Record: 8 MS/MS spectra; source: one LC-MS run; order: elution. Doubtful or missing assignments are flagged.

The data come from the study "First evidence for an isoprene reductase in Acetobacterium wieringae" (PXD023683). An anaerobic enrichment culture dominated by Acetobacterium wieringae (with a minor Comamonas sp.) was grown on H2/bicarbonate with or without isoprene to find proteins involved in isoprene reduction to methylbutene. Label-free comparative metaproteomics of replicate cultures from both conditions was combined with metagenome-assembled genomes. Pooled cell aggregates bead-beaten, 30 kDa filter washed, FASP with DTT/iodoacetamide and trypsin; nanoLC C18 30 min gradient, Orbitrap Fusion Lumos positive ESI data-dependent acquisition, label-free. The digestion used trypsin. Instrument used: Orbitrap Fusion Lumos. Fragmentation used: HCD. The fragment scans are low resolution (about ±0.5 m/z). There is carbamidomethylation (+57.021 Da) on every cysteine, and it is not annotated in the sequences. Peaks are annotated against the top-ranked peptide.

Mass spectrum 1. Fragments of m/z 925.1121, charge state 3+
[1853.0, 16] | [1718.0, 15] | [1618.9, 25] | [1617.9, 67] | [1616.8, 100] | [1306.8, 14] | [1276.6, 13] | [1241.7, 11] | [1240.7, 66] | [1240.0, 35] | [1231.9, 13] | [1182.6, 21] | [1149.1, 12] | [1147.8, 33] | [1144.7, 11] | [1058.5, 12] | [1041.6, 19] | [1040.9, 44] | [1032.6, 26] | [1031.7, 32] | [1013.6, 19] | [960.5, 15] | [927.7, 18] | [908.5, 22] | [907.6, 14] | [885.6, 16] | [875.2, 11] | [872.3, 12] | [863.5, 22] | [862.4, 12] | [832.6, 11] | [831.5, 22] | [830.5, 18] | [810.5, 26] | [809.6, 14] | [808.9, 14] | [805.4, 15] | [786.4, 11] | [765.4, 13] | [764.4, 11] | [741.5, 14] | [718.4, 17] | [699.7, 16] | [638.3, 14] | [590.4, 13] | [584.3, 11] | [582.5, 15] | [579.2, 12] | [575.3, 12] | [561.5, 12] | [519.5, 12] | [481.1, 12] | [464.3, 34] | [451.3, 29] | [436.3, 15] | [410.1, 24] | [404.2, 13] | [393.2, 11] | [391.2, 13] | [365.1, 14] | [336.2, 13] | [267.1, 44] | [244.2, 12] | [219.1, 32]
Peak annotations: 404.2: y3+; 590.4: y5+; 718.4: y6+; 831.5: y7+; 960.5: y8+; 1031.7: y9+; 1144.7: y10+; 638.3: y11++; 1616.8: y14+; 808.9: y14++; 1853.0: y16+; 1040.9: y19++; 1182.6: y22++; 1240.0: y23++; 410.1: b3+; 481.1: b4+; 765.4: b7+; 1058.5: b10+; 872.3: b16++; 907.6: b17++; 1013.6: y9-H2O+; 393.2: b3-NH3+; 805.4: b8-NH3+; 267.1: a2+; 832.6: y7+ isotope; 1032.6: y9+ isotope; 1617.9: y14+ isotope
Top candidate: YMN(+0.98)ANVAGVHVPDEMIAELQADKEK
Posterior probability: 0.95
Chemical formula: C119H189N31O41S2; Matched intensity: 49%; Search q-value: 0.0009; Measured neutral mass: 2772.314 Da; Order not shown by the fragments: Y1-M2, N5-V6, G8-V9, P12-E14, A21-D22, K23-K25

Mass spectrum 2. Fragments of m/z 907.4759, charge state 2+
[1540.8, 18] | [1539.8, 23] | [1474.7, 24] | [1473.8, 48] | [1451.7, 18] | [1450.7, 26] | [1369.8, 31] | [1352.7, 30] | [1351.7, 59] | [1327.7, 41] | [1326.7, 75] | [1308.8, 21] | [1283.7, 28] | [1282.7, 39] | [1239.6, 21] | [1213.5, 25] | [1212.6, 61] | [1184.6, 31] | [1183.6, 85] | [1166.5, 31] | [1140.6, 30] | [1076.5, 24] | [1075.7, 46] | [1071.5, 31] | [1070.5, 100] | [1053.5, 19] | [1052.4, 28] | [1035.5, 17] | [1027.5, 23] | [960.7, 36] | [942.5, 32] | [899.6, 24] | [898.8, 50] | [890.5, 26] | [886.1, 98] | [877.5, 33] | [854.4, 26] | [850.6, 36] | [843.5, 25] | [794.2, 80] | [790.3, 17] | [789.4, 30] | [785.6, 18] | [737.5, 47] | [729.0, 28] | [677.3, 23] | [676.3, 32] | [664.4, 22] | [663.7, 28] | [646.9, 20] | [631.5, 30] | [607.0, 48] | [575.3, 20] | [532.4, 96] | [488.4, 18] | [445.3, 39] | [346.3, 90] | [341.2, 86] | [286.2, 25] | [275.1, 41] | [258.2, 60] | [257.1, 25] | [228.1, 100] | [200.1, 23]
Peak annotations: 275.1: y2+; 346.3: y3+; 445.3: y4+; 532.4: y5+; 631.5: y6+; 960.7: y9+; 1075.7: y10+; 1212.6: y11+; 607.0: y11++; 1326.7: y12+; 1473.8: y13+; 737.5: y13++; 794.2: y14++; 850.6: y15++; 228.1: b2+; 341.2: b3+; 488.4: b4+; 854.4: b7+; 1070.5: b9+; 1183.6: b10+; 1282.7: b11+; 1369.8: b12+; 1539.8: b14+; 257.1: y2-H2O+; 1308.8: y12-H2O+; 1052.4: b9-H2O+; 1351.7: b12-H2O+; 1450.7: b13-H2O+; 200.1: a2+; 898.8: p-H2O++; 1071.5: b9+ isotope; 1076.5: y10+ isotope; 1184.6: b10+ isotope; 1213.5: y11+ isotope; 1283.7: b11+ isotope; 1327.7: y12+ isotope; 1352.7: b12-H2O+ isotope; 1474.7: y13+ isotope; 1540.8: b14+ isotope
Top candidate: (+43.01)-AILFNHDSEIVSVAQK
Posterior probability: 0.80
Not ruled out: none of these, 0.20
Measured neutral mass: 1812.937 Da

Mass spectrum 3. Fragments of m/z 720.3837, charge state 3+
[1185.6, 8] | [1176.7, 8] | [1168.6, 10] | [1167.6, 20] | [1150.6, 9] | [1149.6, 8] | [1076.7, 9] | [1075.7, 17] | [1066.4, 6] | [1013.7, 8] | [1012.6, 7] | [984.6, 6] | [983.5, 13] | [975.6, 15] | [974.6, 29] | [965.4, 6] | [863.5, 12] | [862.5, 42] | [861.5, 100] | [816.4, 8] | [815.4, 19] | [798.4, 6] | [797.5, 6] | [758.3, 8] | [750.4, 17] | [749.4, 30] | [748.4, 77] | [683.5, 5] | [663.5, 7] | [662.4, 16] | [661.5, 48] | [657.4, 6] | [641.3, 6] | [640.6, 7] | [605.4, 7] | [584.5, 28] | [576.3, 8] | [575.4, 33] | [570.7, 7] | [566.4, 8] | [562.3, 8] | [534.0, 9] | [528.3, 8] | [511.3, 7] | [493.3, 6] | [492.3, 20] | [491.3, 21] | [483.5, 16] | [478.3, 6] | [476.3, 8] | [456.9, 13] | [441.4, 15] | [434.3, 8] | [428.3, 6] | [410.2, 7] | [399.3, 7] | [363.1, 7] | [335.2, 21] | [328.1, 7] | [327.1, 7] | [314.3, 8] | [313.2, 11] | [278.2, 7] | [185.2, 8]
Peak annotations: 278.2: y2+; 335.2: y3+; 434.3: y4+; 491.3: y5+; 661.5: y7+; 748.4: y8+; 861.5: y9+; 974.6: y10+; 1075.7: y11+; 1176.7: y12+; 185.2: b2+; 313.2: b3+; 441.4: b4+; 528.3: b5+; 657.4: b6+; 758.3: b7+; 815.4: b8+; 456.9: b9++; 983.5: b10+; 1185.6: b12+; 511.3: b5-NH3+; 797.5: b8-H2O+; 798.4: b8-NH3+; 534.0: b11-H2O++; 1167.6: b12-H2O+; 584.5: b12-H2O++; 662.4: y7+ isotope; 749.4: y8+ isotope; 862.5: y9+ isotope; 975.6: y10+ isotope; 984.6: b10+ isotope; 1076.7: y11+ isotope; 1168.6: b12-H2O+ isotope
Top candidate: IAQQSETGPATTIISGLGVGMK
Posterior probability: 0.99
Chemical formula: C92H159N25O32S; Matched intensity: 70%; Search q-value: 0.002; Measured neutral mass: 2158.129 Da; Specificity: one end was not made by the enzyme; Order not shown by the fragments: I1-A2, G16-L17, M21-K22

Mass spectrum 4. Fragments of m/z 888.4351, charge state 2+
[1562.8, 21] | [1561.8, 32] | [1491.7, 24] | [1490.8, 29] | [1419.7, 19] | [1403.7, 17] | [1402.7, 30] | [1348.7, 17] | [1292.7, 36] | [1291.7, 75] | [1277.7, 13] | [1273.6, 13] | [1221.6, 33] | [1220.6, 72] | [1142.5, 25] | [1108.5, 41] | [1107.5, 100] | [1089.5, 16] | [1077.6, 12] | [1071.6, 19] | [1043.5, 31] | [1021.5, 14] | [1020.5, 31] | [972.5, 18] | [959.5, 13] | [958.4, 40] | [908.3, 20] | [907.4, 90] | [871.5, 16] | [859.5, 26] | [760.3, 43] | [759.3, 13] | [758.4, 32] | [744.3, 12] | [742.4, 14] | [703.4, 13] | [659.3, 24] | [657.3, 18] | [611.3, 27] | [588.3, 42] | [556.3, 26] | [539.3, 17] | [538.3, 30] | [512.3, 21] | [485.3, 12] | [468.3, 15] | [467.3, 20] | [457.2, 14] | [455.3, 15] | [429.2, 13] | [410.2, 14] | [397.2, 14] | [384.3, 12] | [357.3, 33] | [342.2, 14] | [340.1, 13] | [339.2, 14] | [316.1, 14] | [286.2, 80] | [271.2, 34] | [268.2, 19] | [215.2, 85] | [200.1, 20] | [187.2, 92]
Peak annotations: 588.3: y5+; 703.4: y6+; 760.3: y7+; 907.4: y8+; 1020.5: y9+; 1107.5: y10+; 1220.6: y11+; 1291.7: y12+; 1419.7: y13+; 1490.8: y14+; 1561.8: y15+; 215.2: b2+; 286.2: b3+; 357.3: b4+; 485.3: b5+; 556.3: b6+; 742.4: y7-H2O+; 1089.5: y10-H2O+; 1273.6: y12-H2O+; 1402.7: y13-NH3+; 268.2: b3-H2O+; 339.2: b4-H2O+; 467.3: b5-H2O+; 538.3: b6-H2O+; 187.2: a2+; 457.2: a5+; 908.3: y8+ isotope; 1021.5: y9+ isotope; 1108.5: y10+ isotope; 1221.6: y11+ isotope; 1292.7: y12+ isotope; 1403.7: y13-NH3+ isotope; 1491.7: y14+ isotope; 1562.8: y15+ isotope
Top candidate: TLAAQALSIFGDHSDVM
Posterior probability: 0.99
Chemical formula: C77H122N20O26S; Matched intensity: 69%; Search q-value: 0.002; Measured neutral mass: 1774.856 Da; Specificity: one end was not made by the enzyme; Order not shown by the fragments: T1-L2, H13-M17

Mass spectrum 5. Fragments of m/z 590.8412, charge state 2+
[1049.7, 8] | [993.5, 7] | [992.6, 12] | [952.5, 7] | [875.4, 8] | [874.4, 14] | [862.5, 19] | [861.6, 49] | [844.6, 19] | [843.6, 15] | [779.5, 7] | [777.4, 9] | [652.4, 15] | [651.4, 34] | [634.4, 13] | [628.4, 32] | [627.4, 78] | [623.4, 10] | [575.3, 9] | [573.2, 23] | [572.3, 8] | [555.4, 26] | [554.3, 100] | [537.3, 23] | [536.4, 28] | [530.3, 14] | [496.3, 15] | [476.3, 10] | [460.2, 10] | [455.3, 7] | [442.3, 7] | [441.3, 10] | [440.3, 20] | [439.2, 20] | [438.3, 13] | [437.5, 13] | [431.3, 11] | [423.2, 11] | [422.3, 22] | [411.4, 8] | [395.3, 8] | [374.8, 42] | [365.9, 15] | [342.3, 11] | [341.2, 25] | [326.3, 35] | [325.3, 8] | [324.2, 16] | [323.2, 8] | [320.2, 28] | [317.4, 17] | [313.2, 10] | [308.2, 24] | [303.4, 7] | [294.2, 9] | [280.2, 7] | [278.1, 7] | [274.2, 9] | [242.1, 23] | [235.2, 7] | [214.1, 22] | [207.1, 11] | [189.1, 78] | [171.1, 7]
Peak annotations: 189.1: y2+; 320.2: y3+; 530.3: y5+; 627.4: y6+; 242.1: b2+; 341.2: b3+; 440.3: b4+; 554.3: b5+; 651.4: b6+; 861.6: b8+; 992.6: b9+; 1049.7: b10+; 171.1: y2-H2O+; 323.2: b3-H2O+; 324.2: b3-NH3+; 422.3: b4-H2O+; 536.4: b5-H2O+; 634.4: b6-NH3+; 843.6: b8-H2O+; 844.6: b8-NH3+; 214.1: a2+; 313.2: a3+; 555.4: b5+ isotope; 628.4: y6+ isotope; 652.4: b6+ isotope; 862.5: b8+ isotope; 993.5: b9+ isotope
Top candidate: QIVVNPPLMGL
Posterior probability: 0.99
Chemical formula: C54H93N13O14S; Matched intensity: 61%; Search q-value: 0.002; Measured neutral mass: 1179.668 Da; Specificity: one end was not made by the enzyme; Order not shown by the fragments: Q1-I2, P7-L8

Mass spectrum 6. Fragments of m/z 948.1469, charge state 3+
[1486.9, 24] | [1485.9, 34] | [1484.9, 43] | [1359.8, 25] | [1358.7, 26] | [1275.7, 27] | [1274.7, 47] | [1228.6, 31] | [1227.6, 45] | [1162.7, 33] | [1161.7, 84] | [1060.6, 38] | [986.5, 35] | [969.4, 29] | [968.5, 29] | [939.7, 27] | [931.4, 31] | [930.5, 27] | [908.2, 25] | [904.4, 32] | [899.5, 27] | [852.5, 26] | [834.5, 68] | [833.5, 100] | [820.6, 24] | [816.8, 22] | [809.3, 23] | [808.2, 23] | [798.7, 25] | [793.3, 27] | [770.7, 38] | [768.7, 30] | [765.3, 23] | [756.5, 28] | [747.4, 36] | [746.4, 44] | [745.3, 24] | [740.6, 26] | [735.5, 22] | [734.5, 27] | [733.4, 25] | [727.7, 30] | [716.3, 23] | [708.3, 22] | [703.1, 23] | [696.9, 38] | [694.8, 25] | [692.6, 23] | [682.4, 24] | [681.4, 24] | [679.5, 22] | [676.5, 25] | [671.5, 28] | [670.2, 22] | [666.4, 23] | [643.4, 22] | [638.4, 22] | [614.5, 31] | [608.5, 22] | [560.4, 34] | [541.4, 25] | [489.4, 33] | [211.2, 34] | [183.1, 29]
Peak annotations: 489.4: y4+; 560.4: y5+; 746.4: y7+; 833.5: y8+; 1060.6: y10+; 1161.7: y11+; 1274.7: y12+; 694.8: y13++; 1484.9: y14+; 541.4: b6+; 899.5: b9+; 986.5: b10+; 1227.6: b12+; 614.5: b12++; 1358.7: b13+; 638.4: b7-NH3+; 968.5: b10-H2O+; 834.5: y8+ isotope; 1162.7: y11+ isotope; 1228.6: b12+ isotope; 1275.7: y12+ isotope; 1359.8: b13+ isotope; 1485.9: y14+ isotope
Top candidate: LAGLGQ(+0.98)NDESLQMPIITNISGEAWGVK
Posterior probability: 0.55
Not ruled out: LAGLGQN(+0.98)DESLQMPIITNISGEAWGVK, 0.35
Measured neutral mass: 2841.419 Da

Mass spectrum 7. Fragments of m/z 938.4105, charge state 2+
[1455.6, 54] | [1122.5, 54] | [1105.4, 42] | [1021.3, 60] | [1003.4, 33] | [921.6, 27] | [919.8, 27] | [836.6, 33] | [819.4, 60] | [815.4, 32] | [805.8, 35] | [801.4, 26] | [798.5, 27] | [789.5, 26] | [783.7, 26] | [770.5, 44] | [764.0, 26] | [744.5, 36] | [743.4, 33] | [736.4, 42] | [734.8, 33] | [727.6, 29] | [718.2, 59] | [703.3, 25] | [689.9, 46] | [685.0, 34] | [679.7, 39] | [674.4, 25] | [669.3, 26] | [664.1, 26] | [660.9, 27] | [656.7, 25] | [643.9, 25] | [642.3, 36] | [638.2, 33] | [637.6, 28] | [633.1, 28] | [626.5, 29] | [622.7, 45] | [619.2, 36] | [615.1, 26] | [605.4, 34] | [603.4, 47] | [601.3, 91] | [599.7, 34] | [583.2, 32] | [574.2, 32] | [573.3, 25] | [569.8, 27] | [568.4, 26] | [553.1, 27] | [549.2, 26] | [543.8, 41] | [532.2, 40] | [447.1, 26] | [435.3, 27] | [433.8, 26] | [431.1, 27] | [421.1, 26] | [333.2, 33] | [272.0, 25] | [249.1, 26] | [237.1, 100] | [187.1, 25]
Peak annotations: 237.1: y2+; 421.1: y4+; 1021.3: b10+; 1122.5: b11+; 1455.6: b14+; 431.1: b4-H2O+; 619.2: b6-H2O+; 815.4: b8-H2O+; 249.1: a2+
Top candidate: EFGDTSPVGMTFGELASM
Posterior probability: 0.90
Chemical formula: C81H122N18O29S2; Matched intensity: 18%; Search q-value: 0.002; Measured neutral mass: 1874.806 Da; Specificity: one end was not made by the enzyme; Order not shown by the fragments: E1-M10, F12-E14, L15-A16, S17-M18

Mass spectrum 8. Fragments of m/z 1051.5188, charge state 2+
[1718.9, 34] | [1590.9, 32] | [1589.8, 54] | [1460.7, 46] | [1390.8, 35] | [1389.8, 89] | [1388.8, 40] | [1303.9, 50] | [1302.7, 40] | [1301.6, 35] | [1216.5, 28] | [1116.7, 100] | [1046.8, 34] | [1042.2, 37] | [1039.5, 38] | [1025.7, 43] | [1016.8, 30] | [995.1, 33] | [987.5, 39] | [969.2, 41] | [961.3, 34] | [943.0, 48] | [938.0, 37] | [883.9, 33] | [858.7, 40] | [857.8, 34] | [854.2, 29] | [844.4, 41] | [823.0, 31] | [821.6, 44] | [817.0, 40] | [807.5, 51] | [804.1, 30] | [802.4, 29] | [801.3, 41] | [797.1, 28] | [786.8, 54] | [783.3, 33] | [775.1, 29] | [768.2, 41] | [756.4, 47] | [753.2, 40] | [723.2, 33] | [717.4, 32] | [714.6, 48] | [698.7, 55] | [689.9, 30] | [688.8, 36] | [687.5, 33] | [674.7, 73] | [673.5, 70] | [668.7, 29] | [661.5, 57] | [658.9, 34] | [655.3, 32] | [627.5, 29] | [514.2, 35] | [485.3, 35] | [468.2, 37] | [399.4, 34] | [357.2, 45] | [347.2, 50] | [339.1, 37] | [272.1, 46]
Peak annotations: 347.2: y3+; 673.5: y6+; 786.8: y7+; 857.8: y8+; 1301.6: y11+; 1388.8: y12+; 272.1: b3+; 514.2: b5+; 714.6: b7+; 801.3: b8+; 987.5: b9+; 1116.7: b10+
Top candidate: N(+0.98)GVLEEASWEEALNLVAEK
Posterior probability: 0.85
Not ruled out: none of these, 0.15
Chemical formula: C92H144N22O34; Matched intensity: 23%; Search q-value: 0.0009; Measured neutral mass: 2101.023 Da; Order not shown by the fragments: N1-V3, L4-E5, E6-A7, N14-V16, A17-K19